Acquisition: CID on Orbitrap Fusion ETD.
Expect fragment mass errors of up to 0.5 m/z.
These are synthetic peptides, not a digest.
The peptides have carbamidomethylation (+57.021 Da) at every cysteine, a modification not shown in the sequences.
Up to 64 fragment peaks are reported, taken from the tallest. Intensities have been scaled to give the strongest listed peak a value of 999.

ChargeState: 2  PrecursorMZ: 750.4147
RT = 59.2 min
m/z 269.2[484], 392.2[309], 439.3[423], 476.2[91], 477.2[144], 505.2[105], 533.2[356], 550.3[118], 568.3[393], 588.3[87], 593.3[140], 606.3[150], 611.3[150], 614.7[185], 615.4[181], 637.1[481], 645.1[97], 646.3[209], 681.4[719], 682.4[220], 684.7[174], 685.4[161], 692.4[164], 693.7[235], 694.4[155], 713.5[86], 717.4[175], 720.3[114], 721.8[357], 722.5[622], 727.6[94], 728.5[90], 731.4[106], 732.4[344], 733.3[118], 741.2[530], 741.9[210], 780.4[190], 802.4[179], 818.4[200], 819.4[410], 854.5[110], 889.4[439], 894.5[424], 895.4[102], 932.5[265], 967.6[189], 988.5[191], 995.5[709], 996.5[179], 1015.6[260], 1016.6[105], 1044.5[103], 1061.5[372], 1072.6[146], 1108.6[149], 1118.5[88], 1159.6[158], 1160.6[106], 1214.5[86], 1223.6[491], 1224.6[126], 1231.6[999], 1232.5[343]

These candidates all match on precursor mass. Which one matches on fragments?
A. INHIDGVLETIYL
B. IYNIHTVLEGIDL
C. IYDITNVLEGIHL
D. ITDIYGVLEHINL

The answer is C.

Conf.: highly likely, 90%
Identified fragments: y_2 +HL (269.2), y_4 +GI (439.3), y_5 +E (568.3), y_6 +L (681.4), y_7 +V (780.4), y_8 +N (894.5), y_9 +T (995.5), y_10 +I (1108.6), y_11 +D (1223.6), b_3 +IYD (392.2), b_4 +I (505.2), b_5 +T (606.3), b_6 +N (720.3), b_7 +V (819.4), b_8 +L (932.5), b_9 +E (1061.5), b_10 +G (1118.5), b_11 +I (1231.6), y_5-18 (550.3), b_5-18 (588.3), b_7-17 (802.4), b_9-17 (1044.5), b_11-17 (1214.5), a_4 (477.2), p-18(2+) (741.2), y_6 13C (682.4), y_8 13C (895.4), y_9 13C (996.5), y_11 13C (1224.6), b_11 13C (1232.5)